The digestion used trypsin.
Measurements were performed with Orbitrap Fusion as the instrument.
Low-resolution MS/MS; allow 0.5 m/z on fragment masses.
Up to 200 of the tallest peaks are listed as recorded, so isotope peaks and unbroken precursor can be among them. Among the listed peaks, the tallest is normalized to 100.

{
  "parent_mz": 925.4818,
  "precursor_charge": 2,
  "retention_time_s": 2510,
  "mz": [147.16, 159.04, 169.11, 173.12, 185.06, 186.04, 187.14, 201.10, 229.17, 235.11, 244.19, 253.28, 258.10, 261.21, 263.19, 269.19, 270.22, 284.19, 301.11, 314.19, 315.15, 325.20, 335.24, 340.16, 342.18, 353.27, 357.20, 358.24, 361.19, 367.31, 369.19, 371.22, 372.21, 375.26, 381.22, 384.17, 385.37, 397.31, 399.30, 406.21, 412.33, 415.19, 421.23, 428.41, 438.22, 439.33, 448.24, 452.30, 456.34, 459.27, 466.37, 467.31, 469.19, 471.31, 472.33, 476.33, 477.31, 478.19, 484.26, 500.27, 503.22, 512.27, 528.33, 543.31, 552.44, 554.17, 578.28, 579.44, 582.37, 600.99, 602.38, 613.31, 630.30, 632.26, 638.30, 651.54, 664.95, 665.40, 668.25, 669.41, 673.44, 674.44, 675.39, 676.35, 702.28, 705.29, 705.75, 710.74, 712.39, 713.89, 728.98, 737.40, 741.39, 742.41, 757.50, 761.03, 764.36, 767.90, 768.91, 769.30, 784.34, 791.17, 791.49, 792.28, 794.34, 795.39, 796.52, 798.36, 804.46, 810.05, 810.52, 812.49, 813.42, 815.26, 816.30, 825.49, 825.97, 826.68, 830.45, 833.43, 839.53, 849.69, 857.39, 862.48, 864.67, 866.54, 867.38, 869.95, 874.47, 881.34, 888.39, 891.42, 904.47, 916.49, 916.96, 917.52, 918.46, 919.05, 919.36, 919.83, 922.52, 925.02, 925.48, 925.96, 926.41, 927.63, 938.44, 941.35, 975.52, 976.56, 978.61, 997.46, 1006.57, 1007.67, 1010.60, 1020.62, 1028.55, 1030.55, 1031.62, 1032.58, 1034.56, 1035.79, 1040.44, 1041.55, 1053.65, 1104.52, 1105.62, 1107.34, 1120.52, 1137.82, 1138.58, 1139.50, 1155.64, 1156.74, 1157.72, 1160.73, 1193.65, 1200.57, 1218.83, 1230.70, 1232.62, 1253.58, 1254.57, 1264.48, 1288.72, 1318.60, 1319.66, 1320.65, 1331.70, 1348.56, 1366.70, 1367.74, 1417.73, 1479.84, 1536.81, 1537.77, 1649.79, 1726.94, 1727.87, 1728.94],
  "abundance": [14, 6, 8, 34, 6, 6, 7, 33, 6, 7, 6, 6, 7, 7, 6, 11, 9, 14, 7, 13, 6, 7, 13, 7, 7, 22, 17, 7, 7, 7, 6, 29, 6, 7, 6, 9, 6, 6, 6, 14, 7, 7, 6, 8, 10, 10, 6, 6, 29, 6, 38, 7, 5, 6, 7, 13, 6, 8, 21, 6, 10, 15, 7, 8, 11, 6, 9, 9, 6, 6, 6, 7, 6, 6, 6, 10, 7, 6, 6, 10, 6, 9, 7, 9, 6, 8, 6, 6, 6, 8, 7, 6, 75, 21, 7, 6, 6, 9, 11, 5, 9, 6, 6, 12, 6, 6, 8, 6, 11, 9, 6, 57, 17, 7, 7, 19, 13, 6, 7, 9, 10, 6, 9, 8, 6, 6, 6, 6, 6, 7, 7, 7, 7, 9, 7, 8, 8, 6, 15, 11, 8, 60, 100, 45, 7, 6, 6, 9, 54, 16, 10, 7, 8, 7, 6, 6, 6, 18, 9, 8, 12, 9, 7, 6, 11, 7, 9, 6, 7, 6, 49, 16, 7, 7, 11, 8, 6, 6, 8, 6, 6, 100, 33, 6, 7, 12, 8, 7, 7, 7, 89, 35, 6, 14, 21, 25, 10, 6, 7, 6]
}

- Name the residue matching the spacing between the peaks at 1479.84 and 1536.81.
  Taking the difference yields 56.97, in agreement with glycine (G), residue mass 57.02.

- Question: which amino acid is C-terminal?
  That is lysine (K).

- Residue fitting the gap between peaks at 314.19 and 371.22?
  They sit 57.03 apart, and that matches glycine (G) (residue mass 57.02).

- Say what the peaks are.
  147.16: y1
173.12: a2
201.10: b2
314.19: b3
335.24: y3
353.27: b4-H2O
371.22: b4
372.21: b4 isotope
406.21: y4
456.34: a5
466.37: b5-H2O
467.31: b5-H2O isotope
484.26: b5
543.31: y5
712.39: b7
741.39: y7
742.41: y7 isotope
768.91: y14++
795.39: y8-NH3
812.49: y8
813.42: y8 isotope
825.49: y15++
916.49: parent-H2O++
975.52: y9
976.56: y9 isotope
1010.60: a9
1020.62: b9-H2O
1120.52: y10-H2O
1138.58: y10
1139.50: y10 isotope
1253.58: y11
1254.57: y11 isotope
1366.70: y12
1367.74: y12 isotope
1479.84: y13
1536.81: y14
1537.77: y14 isotope
1649.79: y15

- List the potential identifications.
  TVLGLLDYYAPTHAGMK
Conf.: confident, 99%
Runners-up: none found

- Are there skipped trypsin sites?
  The peptide contains none.

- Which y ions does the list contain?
  y1, y3, y4, y5, y7, y8, y9, y10, y11, y12, y13, y14 and y15.

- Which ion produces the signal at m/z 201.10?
  m/z 201.10 is due to b2, that is, the first 2 residues (TV), charge 1+.